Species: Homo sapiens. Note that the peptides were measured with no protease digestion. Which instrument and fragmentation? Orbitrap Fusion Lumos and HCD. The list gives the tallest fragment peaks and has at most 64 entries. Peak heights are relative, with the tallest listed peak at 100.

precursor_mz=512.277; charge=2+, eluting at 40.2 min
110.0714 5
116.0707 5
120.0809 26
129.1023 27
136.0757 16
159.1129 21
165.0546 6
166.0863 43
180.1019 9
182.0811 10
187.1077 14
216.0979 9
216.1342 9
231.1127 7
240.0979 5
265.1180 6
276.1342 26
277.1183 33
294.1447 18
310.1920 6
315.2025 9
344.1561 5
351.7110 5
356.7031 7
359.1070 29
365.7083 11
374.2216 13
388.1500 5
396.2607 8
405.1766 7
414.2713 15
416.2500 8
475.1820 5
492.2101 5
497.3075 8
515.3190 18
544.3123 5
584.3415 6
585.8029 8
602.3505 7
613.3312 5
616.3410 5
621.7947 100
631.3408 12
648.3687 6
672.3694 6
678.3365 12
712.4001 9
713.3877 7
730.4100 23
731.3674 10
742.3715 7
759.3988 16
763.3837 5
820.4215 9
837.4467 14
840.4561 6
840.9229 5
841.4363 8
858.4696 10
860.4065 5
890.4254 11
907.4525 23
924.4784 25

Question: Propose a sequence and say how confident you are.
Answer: VSKVTSQQF
Reliability: 0.99

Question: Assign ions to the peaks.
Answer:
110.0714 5 ?
116.0707 5 ?
120.0809 26 imm F
129.1023 27 ?
136.0757 16 ?
159.1129 21 a2
165.0546 6 ?
166.0863 43 y1
180.1019 9 ?
182.0811 10 ?
187.1077 14 b2
216.0979 9 internal SQ
216.1342 9 internal SK
231.1127 7 ?
240.0979 5 ?
265.1180 6 ?
276.1342 26 y2-H2O
277.1183 33 y2-NH3
294.1447 18 y2
310.1920 6 ?
315.2025 9 b3
344.1561 5 internal SQQ
351.7110 5 ?
356.7031 7 b7-H2O 2+
359.1070 29 ?
365.7083 11 b7 2+
374.2216 13 ?
388.1500 5 ?
396.2607 8 b4-H2O
405.1766 7 y3-NH3
414.2713 15 b4
416.2500 8 internal SKVT
475.1820 5 ?
492.2101 5 y4-NH3
497.3075 8 b5-H2O
515.3190 18 b5
544.3123 5 ?
584.3415 6 b6-H2O
585.8029 8 ?
602.3505 7 b6
613.3312 5 ?
616.3410 5 ?
621.7947 100 ?
631.3408 12 ?
648.3687 6 ?
672.3694 6 ?
678.3365 12 ?
712.4001 9 b7-H2O
713.3877 7 b7-NH3
730.4100 23 b7
731.3674 10 ?
742.3715 7 ?
759.3988 16 ?
763.3837 5 ?
820.4215 9 y7-NH3
837.4467 14 y7
840.4561 6 b8-H2O
840.9229 5 ?
841.4363 8 b8-NH3
858.4696 10 b8
860.4065 5 ?
890.4254 11 ?
907.4525 23 y8-NH3
924.4784 25 y8

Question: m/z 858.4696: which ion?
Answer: The peak at m/z 858.4696 is assigned to b8, which represents the first 8 residues (VSKVTSQQ), charge 1+.

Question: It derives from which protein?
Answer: Tetratricopeptide repeat protein 33 (TTC33, Q6PID6), residues 14 to 22.

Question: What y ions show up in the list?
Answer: y1, y2, y7 and y8.